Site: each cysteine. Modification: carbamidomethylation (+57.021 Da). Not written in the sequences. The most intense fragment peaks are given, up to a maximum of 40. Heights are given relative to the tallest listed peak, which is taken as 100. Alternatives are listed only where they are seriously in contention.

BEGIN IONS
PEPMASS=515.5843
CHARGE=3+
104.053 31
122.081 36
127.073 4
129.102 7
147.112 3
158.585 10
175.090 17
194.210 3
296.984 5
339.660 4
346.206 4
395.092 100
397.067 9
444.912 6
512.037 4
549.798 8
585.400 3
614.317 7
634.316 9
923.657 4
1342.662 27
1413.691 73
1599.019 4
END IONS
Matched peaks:
147.11 → y1+
346.21 → y3+
549.80 → y10++
614.32 → y11++
1342.66 → y12+
1413.69 → y13+
129.10 → y1-H2O+
175.09 → a2+
104.05 → imm M
Putative IDs:
* MADEHGTDKTIAQK [strong]
Formula: C63H105N19O24S | Calculated mass: 1543.7301 Da | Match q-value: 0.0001 | Taxon: Escherichia coli | Observed mass: 1543.731 Da | Order taken from the database: H5-I11, A12-Q13

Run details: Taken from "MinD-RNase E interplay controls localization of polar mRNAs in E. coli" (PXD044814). Sample from Escherichia coli. Experimental condition: strain: chi1488 (minicell-producing); material: minicells (cell poles); extract: anti-GFP pull-down of MS2-GFP-bound RNA, on-bead tryptic digest. Protease used: trypsin. Spectrometer: Q Exactive Plus. Processing: isotope clusters collapsed and converted to charge 1; other peaks left as measured.